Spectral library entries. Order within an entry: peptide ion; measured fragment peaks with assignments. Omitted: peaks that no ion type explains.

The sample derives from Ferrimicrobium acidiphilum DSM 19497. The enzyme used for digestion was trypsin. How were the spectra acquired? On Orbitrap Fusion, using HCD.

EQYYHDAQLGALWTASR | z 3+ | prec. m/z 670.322
159.091(11) <Imm-W>
175.118(3) <y(1)>
240.097(6) <b(2)-H2O>
242.149(3) <QL internal>
258.108(4) <b(2)>
262.151(4) <y(2)>
300.170(3) <LW internal>
302.147(6) <y(5)-NH3²⁺>
310.661(5) <y(5)²⁺>
333.188(12) <y(3)>
367.203(3) <y(6)²⁺>
403.161(3) <b(3)-H2O>
434.235(46) <y(4)>
445.179(4) <b(7)-H2O²⁺>
452.188(3) <HDAQ internal>
509.207(5) <b(8)-H2O²⁺>
518.212(7) <b(8)²⁺>
565.749(5) <b(9)-H2O²⁺>
566.248(7) <b(9)-H2O²⁺+i>
574.755(4) <b(9)²⁺>
594.260(8) <b(10)-H2O²⁺>
594.759(10) <b(10)-H2O²⁺+i>
602.305(4) <y(5)-H2O>
603.269(13) <b(10)²⁺>
620.315(100) <y(5)>
629.776(2) <b(11)-H2O²⁺>
630.276(3) <b(11)-NH3²⁺>
638.784(7) <b(11)²⁺>
713.367(3) <y(13)²⁺>
733.400(37) <y(6)>
804.437(21) <y(7)>
818.312(6) <b(6)-H2O>
836.321(2) <b(6)>
861.459(66) <y(8)>
876.430(7) <y(15)²⁺>
876.930(10) <y(15)²⁺+i>
889.349(14) <b(7)-H2O>
907.365(13) <b(7)>
974.542(17) <y(9)>
1017.407(28) <b(8)-H2O>
1035.418(27) <b(8)>
1130.493(5) <b(9)-H2O>
1148.500(7) <b(9)>
1187.512(9) <b(10)-H2O>
1205.523(6) <b(10)>
1258.549(13) <b(11)-H2O>
1259.550(13) <b(11)-H2O+i>
1276.561(22) <b(11)>
1371.632(5) <b(12)-H2O>
1372.631(5) <b(12)-H2O+i>
1389.642(7) <b(12)>
1390.646(9) <b(12)+i>
Estimated confidence: 99%

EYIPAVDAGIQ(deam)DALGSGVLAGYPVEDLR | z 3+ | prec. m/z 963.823
265.117(8) <a(2)>
288.203(13) <y(2)>
293.113(31) <b(2)>
383.194(7) <PAVD internal>
388.184(3) <b(3)-H2O>
406.197(16) <b(3)>
673.353(17) <b(6)>
728.395(54) <y(6)>
859.425(5) <b(8)>
891.459(23) <y(7)>
948.479(100) <y(8)>
1019.516(58) <y(9)>
1029.519(6) <b(10)>
1132.599(40) <y(10)>
1231.665(7) <y(11)>
1242.627(6) <y(25)²⁺>
1243.136(12) <y(25)²⁺+i>
1288.691(10) <y(12)>
1344.635(10) <b(13)>
1432.744(10) <y(14)>
1433.755(11) <y(14)+i>
1457.714(4) <b(14)>
1458.710(4) <b(14)+i>
Estimated confidence: 95%

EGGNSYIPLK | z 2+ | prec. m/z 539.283
129.102(3) <y(1)-H2O>
130.086(3) <y(1)-NH3>
147.113(14) <y(1)>
169.061(6) <b(2)-H2O>
172.072(4) <GN internal>
183.149(3) <IP-CO internal>
187.072(2) <b(2)>
211.144(6) <IP internal>
223.108(2) <SY-CO internal>
251.103(1) <SY internal>
260.198(6) <y(2)>
339.239(3) <y(3)-H2O>
340.126(12) <b(4)-H2O>
357.250(100) <y(3)>
408.736(2) <y(7)-H2O²⁺>
409.228(2) <y(7)-NH3²⁺>
427.158(14) <b(5)-H2O>
437.246(1) <y(8)-H2O²⁺>
437.739(2) <y(8)-NH3²⁺>
466.251(1) <y(9)-NH3²⁺>
470.335(16) <y(4)>
590.223(5) <b(6)-H2O>
608.232(1) <b(6)>
633.399(13) <y(5)>
702.419(2) <y(6)-H2O>
703.306(4) <b(7)-H2O>
704.296(2) <b(7)-NH3>
720.430(22) <y(6)>
721.310(1) <b(7)>
817.447(1) <y(7)-NH3>
834.473(4) <y(7)>
891.496(6) <y(8)>
948.517(5) <y(9)>
Estimated confidence: 99%

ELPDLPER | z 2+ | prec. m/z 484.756
102.055(2) <a(1)>
175.119(5) <y(1)>
213.087(16) <PD internal>
215.139(35) <a(2)>
225.124(3) <b(2)-H2O>
243.134(7) <b(2)>
326.173(5) <LPD internal>
354.687(4) <y(6)-H2O²⁺>
363.693(100) <y(6)²⁺>
401.214(28) <y(3)>
437.206(4) <b(4)-H2O>
514.299(35) <y(4)>
552.268(2) <PDLPE internal>
629.325(22) <y(5)>
726.378(63) <y(6)>
Estimated confidence: 99%